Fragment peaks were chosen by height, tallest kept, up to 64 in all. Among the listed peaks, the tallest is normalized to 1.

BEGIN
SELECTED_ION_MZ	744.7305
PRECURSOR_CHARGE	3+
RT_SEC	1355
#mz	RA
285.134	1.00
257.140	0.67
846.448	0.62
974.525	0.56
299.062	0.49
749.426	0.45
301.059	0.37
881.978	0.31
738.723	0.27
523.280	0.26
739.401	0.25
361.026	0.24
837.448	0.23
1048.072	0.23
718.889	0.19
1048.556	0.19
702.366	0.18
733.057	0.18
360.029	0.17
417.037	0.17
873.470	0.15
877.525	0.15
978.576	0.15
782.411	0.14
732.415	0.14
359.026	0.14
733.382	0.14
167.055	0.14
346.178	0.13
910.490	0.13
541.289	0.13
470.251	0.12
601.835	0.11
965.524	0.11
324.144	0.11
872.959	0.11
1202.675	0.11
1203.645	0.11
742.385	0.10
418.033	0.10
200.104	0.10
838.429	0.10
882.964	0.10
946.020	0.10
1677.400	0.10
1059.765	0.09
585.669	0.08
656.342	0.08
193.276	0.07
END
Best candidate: HFGKAPGTPHSHTKPYVRSK
Chance of being right: 0.99
Other possibilities: none in contention
Mods: none | Chemical formula: C101H154N32O26 | Calculated mass: 2231.1712 Da | Cleavages seen: 10 of 19 | Source protein: Large ribosomal subunit protein eL18 (RPL18, Q07020) | Position in protein: 151-170
Fragment annotation: 257.140 is a2; 285.134 is b2; 324.144 is b3-H2O; 470.251 is b4; 523.280 is b5-H2O; 541.289 is b5; 601.835 is y10^2+; 718.889 is y12^2+; 732.415 is y6-NH3; 733.382 is b14-H2O^2+; 738.723 is parent-H2O^3+; 742.385 is b14^2+; 749.426 is y6; 837.448 is y15-H2O^2+; 846.448 is y15^2+; 872.959 is y16-H2O^2+; 873.470 is y16-NH3^2+; 877.525 is y7; 881.978 is y16^2+; 946.020 is y17^2+; 965.524 is y18-H2O^2+; 974.525 is y18^2+; 978.576 is y8; 1048.072 is y19^2+; 1202.675 is y10

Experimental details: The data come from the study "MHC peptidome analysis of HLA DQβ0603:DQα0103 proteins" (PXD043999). This sample is of Homo sapiens origin. Recorded for this sample: material: EBV-transformed B cell line, HLA-DQ peptidome. Keep in mind that nobody digested this sample with a protease before measuring it. Acquired on Q Exactive with HCD.